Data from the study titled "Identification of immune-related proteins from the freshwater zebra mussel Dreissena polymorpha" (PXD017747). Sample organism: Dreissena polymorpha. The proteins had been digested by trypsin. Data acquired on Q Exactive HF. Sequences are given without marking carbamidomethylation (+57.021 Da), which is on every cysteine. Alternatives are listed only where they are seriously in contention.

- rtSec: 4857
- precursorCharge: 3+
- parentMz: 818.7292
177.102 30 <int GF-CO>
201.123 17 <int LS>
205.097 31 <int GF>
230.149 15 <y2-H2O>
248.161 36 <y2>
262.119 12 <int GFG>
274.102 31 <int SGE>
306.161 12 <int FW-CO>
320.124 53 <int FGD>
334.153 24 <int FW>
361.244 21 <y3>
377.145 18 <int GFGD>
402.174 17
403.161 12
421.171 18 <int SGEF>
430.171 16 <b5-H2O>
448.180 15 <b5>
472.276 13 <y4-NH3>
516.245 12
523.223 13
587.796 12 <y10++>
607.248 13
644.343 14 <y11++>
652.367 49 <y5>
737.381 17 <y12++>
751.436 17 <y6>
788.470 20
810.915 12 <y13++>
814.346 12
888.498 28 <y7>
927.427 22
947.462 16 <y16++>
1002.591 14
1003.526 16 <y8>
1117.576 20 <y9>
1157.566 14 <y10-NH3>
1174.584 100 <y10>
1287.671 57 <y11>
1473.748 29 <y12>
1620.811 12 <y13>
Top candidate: AGFGDLSGEFWLGNDHVYQLTK (99%)
Modifications: none | Molecular formula: C113H160N28O34 | Precursor error: +0.2 ppm | Cleavages seen: 13 of 21